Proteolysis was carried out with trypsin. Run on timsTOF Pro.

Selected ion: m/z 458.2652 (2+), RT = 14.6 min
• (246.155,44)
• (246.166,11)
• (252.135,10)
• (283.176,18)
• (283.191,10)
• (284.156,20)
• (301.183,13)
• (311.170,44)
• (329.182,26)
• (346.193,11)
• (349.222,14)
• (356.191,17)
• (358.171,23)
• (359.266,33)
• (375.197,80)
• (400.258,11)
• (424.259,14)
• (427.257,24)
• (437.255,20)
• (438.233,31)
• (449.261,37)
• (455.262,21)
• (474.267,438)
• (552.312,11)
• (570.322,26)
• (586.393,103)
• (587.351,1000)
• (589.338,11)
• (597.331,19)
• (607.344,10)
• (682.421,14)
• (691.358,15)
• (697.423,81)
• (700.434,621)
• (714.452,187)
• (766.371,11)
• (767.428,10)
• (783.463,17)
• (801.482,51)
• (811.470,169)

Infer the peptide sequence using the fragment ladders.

The precursor has m/z 458.2652 and charge 2+, which gives a neutral mass of 914.516 Da.

y series read C-terminus first; origin at water plus a proton (19.018):
y2 246.155: +227.137 = a gap that could be A + R, or L/I + N, or Q + V
y3 375.197: +129.042 = E
y4 474.267: +99.070 = V
y5 587.351: +113.084 = L/I
y6 700.434: +113.083 = L/I
y7 801.482: +101.048 = T
Going from the last y ion to the whole peptide (MH+): 114.04 = N

What the steps support is NTLLVE[227.137]; they leave the rest open. Each L may be isoleucine.

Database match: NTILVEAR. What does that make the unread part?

227.137 = AR (calculated 227.138)
Whole peptide: calculated 914.519 Da, measured 914.516.

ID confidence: 0.99
Explained peaks:
y(2)	246.155
a(3)	301.183
b(3)-18	311.170
b(3)	329.182
y(3)-17	358.171
y(3)	375.197
b(4)-18	424.259
parent-18^2	449.261
y(4)	474.267
y(5)-17	570.322
y(5)	587.351
y(6)-18	682.421
y(6)	700.434
y(7)	801.482